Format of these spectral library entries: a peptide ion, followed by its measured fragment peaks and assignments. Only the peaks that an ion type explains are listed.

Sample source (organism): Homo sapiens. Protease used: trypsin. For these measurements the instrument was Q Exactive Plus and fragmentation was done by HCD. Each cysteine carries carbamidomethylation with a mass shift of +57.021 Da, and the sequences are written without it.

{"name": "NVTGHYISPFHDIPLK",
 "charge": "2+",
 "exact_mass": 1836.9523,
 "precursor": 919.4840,
 "mz": [1523.778, 1481.699, 1368.634, 1329.711, 1166.652, 1116.529, 1053.571, 966.538, 910.964, 872.425, 812.934, 789.880, 785.394, 768.360, 741.365, 684.819, 676.313, 672.304, 644.318, 627.310, 610.300, 585.359, 509.246, 497.215, 481.252, 470.332, 357.249, 301.128, 296.136, 260.197, 214.118, 211.144, 186.124, 183.149, 147.113, 136.075, 130.086, 129.102, 120.081, 110.072],
 "intensity": [7.5, 22.1, 48.7, 27.4, 24.4, 6.9, 22.9, 27.2, 5.4, 16.4, 9.0, 6.7, 10.0, 5.8, 20.5, 61.1, 8.1, 32.4, 6.8, 6.2, 9.0, 6.3, 22.9, 7.2, 8.8, 32.0, 100.0, 4.7, 8.3, 18.5, 16.3, 17.1, 32.4, 17.9, 38.7, 6.8, 8.3, 27.9, 10.5, 40.2],
 "label": ["y13+", "b13+", "b12+", "y11+", "y10+", "b10+", "y9+", "y8+", "precursor-NH3++", "b8+", "y14++", "b14++", "b7+", "b7-NH3+", "b13++", "b12++", "b12-NH3++", "b6+", "a6+", "b11++", "internal PFHDI", "y5+", "b5+", "internal PFHD", "a5+", "y4+", "y3+", "internal HY", "internal TGH", "y2+", "b2+", "internal IP", "a2+", "internal IP-CO", "y1+", "immonium Y", "y1-NH3+", "y1-H2O+", "immonium F", "immonium H"]}
Certainty: confident